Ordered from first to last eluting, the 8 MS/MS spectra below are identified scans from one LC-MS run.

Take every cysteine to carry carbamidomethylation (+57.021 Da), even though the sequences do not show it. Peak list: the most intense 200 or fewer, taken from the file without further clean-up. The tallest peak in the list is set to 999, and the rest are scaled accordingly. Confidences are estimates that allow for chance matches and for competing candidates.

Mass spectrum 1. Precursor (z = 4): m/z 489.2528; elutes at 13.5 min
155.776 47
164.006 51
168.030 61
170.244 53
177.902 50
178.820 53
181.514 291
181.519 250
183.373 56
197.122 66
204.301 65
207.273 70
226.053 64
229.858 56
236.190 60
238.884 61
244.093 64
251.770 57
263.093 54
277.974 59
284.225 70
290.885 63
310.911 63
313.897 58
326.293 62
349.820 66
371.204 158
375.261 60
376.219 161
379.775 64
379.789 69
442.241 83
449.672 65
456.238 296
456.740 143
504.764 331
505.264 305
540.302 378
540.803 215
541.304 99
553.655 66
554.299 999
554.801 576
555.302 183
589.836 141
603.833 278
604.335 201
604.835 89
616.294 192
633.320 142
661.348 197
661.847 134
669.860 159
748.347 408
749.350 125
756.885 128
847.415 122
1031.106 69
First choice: KGQGAPSREPVVDQETQK
Estimated confidence: 0.90
Intensity explained: 62%
Source protein: Uncharacterized protein (CHLRE_16g688450v5, A0A2K3CU42)
Taxon: Chlamydomonas reinhardtii
Stretches of unproven order: K1-G4, P6-E9, Q14-E15, T16-K18
Marked peaks: b11^2+ = 554.299; b11^2+ isotope = 554.801; y6 = 748.347; b10^2+ = 504.764; b10^2+ isotope = 505.264; b9^2+ = 456.238; b12^2+ = 603.833; b12^2+ isotope = 604.335; b13^2+ = 661.348; y5-NH3 = 616.294; b11^2+ 2nd isotope = 555.302; y3 = 376.219; b4 = 371.204; b9^2+ isotope = 456.740; y5 = 633.320; b13^2+ isotope = 661.847; y13^2+ = 756.885; y6 isotope = 749.350; y7 = 847.415; b12^2+ 2nd isotope = 604.835; b5 = 442.241; internal DQ = 244.093

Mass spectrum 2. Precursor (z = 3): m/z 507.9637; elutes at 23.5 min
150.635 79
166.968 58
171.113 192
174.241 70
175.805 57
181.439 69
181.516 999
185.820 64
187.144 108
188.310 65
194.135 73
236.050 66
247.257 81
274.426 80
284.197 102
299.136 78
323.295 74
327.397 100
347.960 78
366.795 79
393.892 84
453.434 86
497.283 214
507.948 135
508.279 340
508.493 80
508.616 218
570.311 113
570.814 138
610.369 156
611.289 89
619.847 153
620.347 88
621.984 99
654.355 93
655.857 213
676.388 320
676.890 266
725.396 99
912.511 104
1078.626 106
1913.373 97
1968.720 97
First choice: AVLVANKTDLPPQR
Estimated confidence: 0.90
Intensity explained: 33%
Source protein: Intraflagellar transport protein 27 (IFT27, A8HN58)
Taxon: Chlamydomonas reinhardtii
Stretches of unproven order: A1-V2, A5-T8, P11-R14
Marked peaks: y12^2+ = 676.388; y12^2+ isotope = 676.890; y4 = 497.283; b2 = 171.113; y5 = 610.369; y11^2+ = 619.847; y10^2+ isotope = 570.814; y10^2+ = 570.311; b9 = 912.511; b3 = 284.197; y6 = 725.396; y11^2+ isotope = 620.347

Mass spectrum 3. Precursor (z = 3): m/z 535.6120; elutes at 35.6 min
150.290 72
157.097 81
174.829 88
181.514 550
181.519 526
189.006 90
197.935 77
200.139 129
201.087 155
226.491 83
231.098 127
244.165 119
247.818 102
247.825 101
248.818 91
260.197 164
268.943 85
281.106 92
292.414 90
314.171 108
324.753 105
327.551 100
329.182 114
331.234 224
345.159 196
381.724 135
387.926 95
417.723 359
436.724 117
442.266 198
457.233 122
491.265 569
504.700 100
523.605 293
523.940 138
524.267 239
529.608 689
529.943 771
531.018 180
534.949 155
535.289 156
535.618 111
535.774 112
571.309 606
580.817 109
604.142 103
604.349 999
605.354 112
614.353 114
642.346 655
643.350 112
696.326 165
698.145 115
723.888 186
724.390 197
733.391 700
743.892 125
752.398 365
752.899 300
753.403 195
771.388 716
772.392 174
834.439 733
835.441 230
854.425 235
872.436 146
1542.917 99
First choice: KAELEAETELCALK
Estimated confidence: 0.99
Intensity explained: 60%
Source protein: AAA+ ATPase domain-containing protein (CHLRE_02g107350v5, A0A2K3E2Q0)
Taxon: Chlamydomonas reinhardtii
Stretches of unproven order: K1-A2, L13-K14
Marked peaks: y5 = 604.349; precursor-H2O^3+ isotope = 529.943; y7 = 834.439; b7 = 771.388; y6 = 733.391; precursor-H2O^3+ = 529.608; b6 = 642.346; b5 = 571.309; y4 = 491.265; y7^2+ = 417.723; b8-H2O = 854.425; y7 isotope = 835.441; y3 = 331.234; b4 = 442.266; internal LCA = 345.159; b7 isotope = 772.392; y2 = 260.197; internal AE = 201.087; b8 = 872.436; b2 = 200.139; internal ET = 231.098; b8^2+ = 436.724; a6 = 614.353; b3 = 329.182; y5 isotope = 605.354; b6 isotope = 643.350; internal AEL = 314.171

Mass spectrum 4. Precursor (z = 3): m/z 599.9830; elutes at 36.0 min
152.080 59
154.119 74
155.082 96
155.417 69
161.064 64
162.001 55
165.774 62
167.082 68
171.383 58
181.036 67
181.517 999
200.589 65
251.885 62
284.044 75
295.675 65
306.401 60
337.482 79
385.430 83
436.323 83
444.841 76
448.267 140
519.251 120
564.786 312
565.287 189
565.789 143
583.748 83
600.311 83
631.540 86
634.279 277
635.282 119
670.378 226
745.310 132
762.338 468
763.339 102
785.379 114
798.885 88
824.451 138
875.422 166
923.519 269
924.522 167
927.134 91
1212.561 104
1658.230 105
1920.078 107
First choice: AKEVEIPGVLQDNETR
Estimated confidence: 0.90
Intensity explained: 46%
Source protein: Uncharacterized protein (CHLRE_06g278235v5, A0A2K3DP97)
Taxon: Chlamydomonas reinhardtii
Stretches of unproven order: A1-I6, P7-G8, N13-R16
Marked peaks: y6 = 762.338; y10^2+ = 564.786; y5 = 634.279; b9 = 923.519; b6 = 670.378; y10^2+ isotope = 565.287; b9 isotope = 924.522; y7 = 875.422; y10^2+ 2nd isotope = 565.789; b8 = 824.451; y6-NH3 = 745.310; y4 = 519.251; y5 isotope = 635.282; y6 isotope = 763.339

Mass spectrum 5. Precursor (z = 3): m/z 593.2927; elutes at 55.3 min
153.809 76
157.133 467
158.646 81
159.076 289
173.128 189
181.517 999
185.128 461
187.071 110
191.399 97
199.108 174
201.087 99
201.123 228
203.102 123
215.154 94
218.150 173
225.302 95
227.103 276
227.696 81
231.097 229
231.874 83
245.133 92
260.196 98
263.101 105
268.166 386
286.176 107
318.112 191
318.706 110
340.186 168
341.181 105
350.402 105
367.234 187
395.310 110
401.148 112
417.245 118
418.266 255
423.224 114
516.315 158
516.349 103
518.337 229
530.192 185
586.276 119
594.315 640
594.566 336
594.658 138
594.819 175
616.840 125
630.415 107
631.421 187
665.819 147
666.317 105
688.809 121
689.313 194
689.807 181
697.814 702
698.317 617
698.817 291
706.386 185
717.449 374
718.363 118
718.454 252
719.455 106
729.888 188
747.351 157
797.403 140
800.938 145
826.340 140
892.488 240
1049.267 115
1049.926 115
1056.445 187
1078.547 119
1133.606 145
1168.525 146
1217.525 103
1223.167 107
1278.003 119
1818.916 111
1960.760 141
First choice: DAMTEVGDNQSLVASLK
Estimated confidence: 0.90
Intensity explained: 15%
Stretches of unproven order: D1-A2, T4-Q10, L12-V13, A14-S15, L16-K17
Marked peaks: y7 = 717.449; a2 = 159.076; y4 = 418.266; y7 isotope = 718.454; y4-NH3^2+ = 201.123; b3 = 318.112; b5-H2O = 530.192; b4-H2O = 401.148; b2 = 187.071; y6 = 630.415; y7 2nd isotope = 719.455; y2 = 260.196

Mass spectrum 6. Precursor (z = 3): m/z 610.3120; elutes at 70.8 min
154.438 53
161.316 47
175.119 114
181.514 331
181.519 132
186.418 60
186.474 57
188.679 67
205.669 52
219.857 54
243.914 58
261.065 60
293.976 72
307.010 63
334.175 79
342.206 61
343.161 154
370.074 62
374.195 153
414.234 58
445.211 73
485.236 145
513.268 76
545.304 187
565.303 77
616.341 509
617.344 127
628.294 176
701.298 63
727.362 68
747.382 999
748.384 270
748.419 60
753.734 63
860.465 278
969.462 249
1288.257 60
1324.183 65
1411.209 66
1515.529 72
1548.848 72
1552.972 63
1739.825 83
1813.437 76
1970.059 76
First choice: LNDVADVNQIMAEIQR
Estimated confidence: 0.99
Intensity explained: 59%
Stretches of unproven order: L1-D3, V4-A5, N8-Q9, E13-Q15
Marked peaks: y6 = 747.382; y5 = 616.341; y7 = 860.465; y6 isotope = 748.384; b9 = 969.462; y4 = 545.304; b6 = 628.294; b3 = 343.161; y6^2+ = 374.195; y5 isotope = 617.344; y1 = 175.119; b5 = 513.268; internal IMAE = 445.211; b7 = 727.362

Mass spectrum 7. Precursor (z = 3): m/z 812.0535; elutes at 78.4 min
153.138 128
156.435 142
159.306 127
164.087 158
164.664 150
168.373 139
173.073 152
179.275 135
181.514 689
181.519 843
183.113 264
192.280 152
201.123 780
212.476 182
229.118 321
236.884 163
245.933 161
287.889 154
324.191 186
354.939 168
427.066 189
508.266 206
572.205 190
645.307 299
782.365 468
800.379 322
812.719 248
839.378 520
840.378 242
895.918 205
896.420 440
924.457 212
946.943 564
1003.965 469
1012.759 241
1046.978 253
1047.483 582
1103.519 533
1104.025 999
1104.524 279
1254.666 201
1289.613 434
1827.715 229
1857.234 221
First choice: EVLSNTLDWSPMHTSDLFWR
Estimated confidence: 0.90
Intensity explained: 42%
Source protein: V-type proton ATPase subunit H (CHLRE_01g027800v5, A8HQ97)
Taxon: Chlamydomonas reinhardtii
Stretches of unproven order: E1-V2, S4-T6, D8-S10, P11-H13, T14-L17, F18-R20
Marked peaks: y18^2+ isotope = 1104.025; a2 = 201.123; y17^2+ isotope = 1047.483; y18^2+ = 1103.519; y13^2+ = 839.378; y10 = 1289.613; b2 = 229.118; y10^2+ = 645.307; y18^2+ 2nd isotope = 1104.524; y17^2+ = 1046.978; y7 = 924.457; y3 = 508.266; y14^2+ = 895.918; b3-H2O = 324.191

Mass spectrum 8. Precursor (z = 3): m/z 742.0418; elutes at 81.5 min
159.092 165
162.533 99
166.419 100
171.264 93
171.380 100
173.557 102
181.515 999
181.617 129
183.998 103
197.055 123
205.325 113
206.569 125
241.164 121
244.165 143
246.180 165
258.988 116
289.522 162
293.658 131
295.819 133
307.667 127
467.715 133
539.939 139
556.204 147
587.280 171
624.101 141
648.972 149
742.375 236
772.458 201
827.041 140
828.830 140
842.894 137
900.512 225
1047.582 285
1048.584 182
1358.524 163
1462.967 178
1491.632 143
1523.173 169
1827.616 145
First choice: TDWALTSEATTFQDVQALVK
Estimated confidence: 0.90
Intensity explained: 21%
Source protein: IQCH-like ATP-grasp domain-containing protein (CHLRE_10g440950v5, A0A2K3DAH7)
Taxon: Chlamydomonas reinhardtii
Stretches of unproven order: T1-L5, T6-T11, D14-L18, V19-K20
Marked peaks: y9 = 1047.582; y8 = 900.512; y7 = 772.458; y9 isotope = 1048.584; b5 = 587.280; W immonium = 159.092; y2 = 246.180

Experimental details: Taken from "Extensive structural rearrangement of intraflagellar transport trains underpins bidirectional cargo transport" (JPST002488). Species sampled: Chlamydomonas reinhardtii. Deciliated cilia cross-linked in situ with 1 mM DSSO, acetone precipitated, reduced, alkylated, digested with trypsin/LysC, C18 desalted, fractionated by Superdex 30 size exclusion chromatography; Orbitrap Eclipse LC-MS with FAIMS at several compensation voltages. The sample: strain: CC-4422 (dhc1b-3, mt+); genotype: dhc1b-3 temperature-sensitive dynein-2 heavy chain mutant; material: cilia; treatment: 34 °C for 10 hours, in situ DSSO cross-linking; medium: Tris-acetate-phosphate (TAP); extract: DSSO cross-linked peptides, size exclusion chromatography fraction; fraction: SEC C4. Proteolysis was carried out with trypsin. Tandem mass spectra were obtained on Orbitrap Eclipse.